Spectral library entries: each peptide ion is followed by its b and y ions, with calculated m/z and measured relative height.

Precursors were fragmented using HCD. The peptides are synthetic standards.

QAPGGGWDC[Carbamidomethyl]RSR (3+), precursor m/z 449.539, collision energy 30
175.119  3 y(1)+ | 200.103  4 b(2)+
262.151  2 y(2)+ | 289.645  32 y(4)++
440.198  1 y(6)++ | 468.709  2 y(7)++
497.220  10 y(8)++ | 525.730  51 y(9)++
574.257  100 y(10)++ | 578.283  4 y(4)+
609.775  4 y(11)++

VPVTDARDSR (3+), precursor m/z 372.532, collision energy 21
175.119  1 y(1)+ | 197.128  8 b(2)+
262.151  19 y(2)+ | 267.143  1 y(4)++
296.197  1 b(3)+ | 302.662  66 y(5)++
360.175  1 y(6)++ | 377.178  1 y(3)+
410.699  20 y(7)++ | 427.722  1 b(8)++
460.233  40 y(8)++ | 508.760  100 y(9)++
512.271  5 b(5)+ | 604.316  1 y(5)+
820.391  1 y(7)+

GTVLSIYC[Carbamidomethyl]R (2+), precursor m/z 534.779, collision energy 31
159.076  11 b(2)+ | 175.119  24 y(1)+
258.145  20 b(3)+ | 335.150  5 y(2)+
371.229  6 b(4)+ | 406.210  2 y(6)++
458.261  3 b(5)+ | 498.213  27 y(3)+
611.297  24 y(4)+ | 698.329  100 y(5)+
811.413  51 y(6)+ | 910.482  10 y(7)+

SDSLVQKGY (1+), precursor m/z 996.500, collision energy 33
203.066  11 b(2)+ | 290.098  86 b(3)+
367.198  100 y(3)+ | 403.182  91 b(4)+
495.256  35 y(4)+ | 502.251  53 b(5)+
594.325  15 y(5)+ | 630.309  9 b(6)+
794.441  11 y(7)+ | 815.426  32 b(8)+

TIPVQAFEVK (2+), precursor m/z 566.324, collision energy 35
147.113  15 y(1)+ | 215.139  23 b(2)+
246.181  29 y(2)+ | 312.192  1 b(3)+
361.198  1 y(6)++ | 375.224  8 y(3)+
410.732  2 y(7)++ | 459.258  90 y(8)++
522.292  19 y(4)+ | 593.329  37 y(5)+
721.388  86 y(6)+ | 820.456  43 y(7)+
917.509  100 y(8)+

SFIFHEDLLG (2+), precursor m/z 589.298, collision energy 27
189.123  21 y(2)+ | 235.108  10 b(2)+
302.207  1 y(3)+ | 348.192  2 b(3)+
415.706  1 y(7)++ | 438.698  5 b(7)++
472.248  1 y(8)++ | 495.240  5 b(8)++
551.782  1 b(9)++ | 632.319  3 b(5)+
683.336  2 y(6)+ | 761.362  3 b(6)+
830.404  4 y(7)+ | 876.389  32 b(7)+
943.488  9 y(8)+ | 989.473  100 b(8)+
1102.557  1 b(9)+

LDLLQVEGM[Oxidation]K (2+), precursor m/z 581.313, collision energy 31
147.113  54 y(1)+ | 229.118  92 b(2)+
294.148  9 y(2)+ | 342.202  100 b(3)+
351.170  24 y(3)+ | 410.715  11 y(7)++
480.212  36 y(4)+ | 579.281  59 y(5)+
707.339  100 y(6)+ | 820.423  68 y(7)+
933.507  39 y(8)+ | 1048.534  30 y(9)+

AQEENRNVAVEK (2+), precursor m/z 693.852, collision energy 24
147.113  37 y(1)+ | 200.103  14 b(2)+
276.155  69 y(2)+ | 329.146  6 b(3)+
375.224  24 y(3)+ | 446.261  16 y(4)+
465.262  7 y(8)++ | 471.225  8 b(8)++
506.744  23 b(9)++ | 556.278  12 b(10)++
594.304  15 y(10)++ | 620.799  21 b(11)++
658.334  5 y(11)++ | 941.444  29 b(8)+
1012.481  48 b(9)+ | 1111.549  100 b(10)+
1187.601  6 y(10)+ | 1240.592  50 b(11)+

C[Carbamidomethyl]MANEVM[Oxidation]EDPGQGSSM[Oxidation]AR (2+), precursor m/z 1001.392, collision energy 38
175.119  14 y(1)+ | 246.156  3 y(2)+
292.078  41 b(2)+ | 363.116  45 b(3)+
477.158  11 b(4)+ | 480.223  6 y(4)+
567.255  3 y(5)+ | 606.201  21 b(5)+
624.277  18 y(6)+ | 705.269  3 b(6)+
809.357  3 y(8)+ | 906.410  100 y(9)+
1021.437  8 y(10)+ | 1150.479  6 y(11)+
1297.515  3 y(12)+

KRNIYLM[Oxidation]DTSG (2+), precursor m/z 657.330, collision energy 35
163.071  96 y(2)+ | 264.119  26 y(3)+
285.203  14 b(2)+ | 338.200  12 b(5)++
379.146  6 y(4)+ | 394.742  28 b(6)++
399.246  24 b(3)+ | 468.260  28 b(7)++
512.330  49 b(4)+ | 525.774  100 b(8)++
526.181  10 y(5)+ | 576.298  21 b(9)++
619.814  8 b(10)++ | 675.394  75 b(5)+
788.478  75 b(6)+ | 802.329  1 y(7)+
935.513  23 b(7)+ | 1050.540  18 b(8)+
1151.588  3 b(9)+ | 1185.557  2 y(10)+

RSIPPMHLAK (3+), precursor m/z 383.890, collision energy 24
147.113  39 y(1)+ | 218.150  4 y(2)+
227.642  27 b(4)++ | 234.650  10 y(4)++
276.169  7 b(5)++ | 331.234  10 y(3)+
348.697  2 y(6)++ | 357.224  100 b(3)+
397.223  28 y(7)++ | 410.218  18 b(7)++
454.277  4 b(4)+ | 466.760  7 b(8)++
468.293  23 y(4)+ | 599.333  16 y(5)+
682.370  17 b(6)+ | 696.386  43 y(6)+
793.439  10 y(7)+

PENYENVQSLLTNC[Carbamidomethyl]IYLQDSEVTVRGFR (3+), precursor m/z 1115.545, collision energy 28
175.119  6 y(1)+ | 227.103  38 b(2)+
341.146  60 b(3)+ | 368.217  2 y(6)++
379.209  5 y(3)+ | 417.751  5 y(7)++
482.272  2 y(8)++ | 504.209  19 b(4)+
525.788  30 y(9)++ | 583.302  7 y(10)++
633.251  31 b(5)+ | 647.331  9 y(11)++
703.873  11 y(12)++ | 747.294  19 b(6)+
785.405  14 y(13)++ | 834.494  3 y(7)+
841.947  4 y(14)++ | 846.363  20 b(7)+
921.962  8 y(15)++ | 974.421  3 b(8)+
978.983  17 y(16)++ | 1029.507  31 y(17)++
1050.569  28 y(9)+ | 1086.049  44 y(18)++
1142.591  24 y(19)++ | 1165.596  3 y(10)+
1186.107  64 y(20)++ | 1250.137  100 y(21)++
1287.622  3 b(11)+ | 1293.655  2 y(11)+
1299.671  38 y(22)++ | 1356.692  53 y(23)++
1421.214  37 y(24)++ | 1502.745  16 y(25)++
1559.767  21 y(26)++ | 1569.802  2 y(13)+
1624.288  6 y(27)++

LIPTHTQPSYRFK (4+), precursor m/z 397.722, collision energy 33
147.113  27 y(1)+ | 227.175  20 b(2)+
266.482  1 y(6)+++ | 294.181  5 y(2)+
307.176  3 y(4)++ | 388.537  10 y(9)+++
399.219  35 y(6)++ | 422.219  7 y(10)+++
450.282  10 y(3)+ | 454.570  4 y(11)+++
513.772  3 y(8)++ | 582.301  16 y(9)++
613.346  34 y(4)+ | 632.825  10 y(10)++
681.352  4 y(11)++ | 700.378  44 y(5)+
797.430  100 y(6)+ | 925.489  10 y(7)+
1026.537  16 y(8)+

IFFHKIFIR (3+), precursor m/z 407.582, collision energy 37
175.119  100 y(1)+ | 261.160  5 b(2)+
288.203  10 y(2)+ | 407.258  28 y(6)++
435.271  18 y(3)+ | 545.287  9 b(4)+
548.355  31 y(4)+ | 676.450  40 y(5)+
813.509  15 y(6)+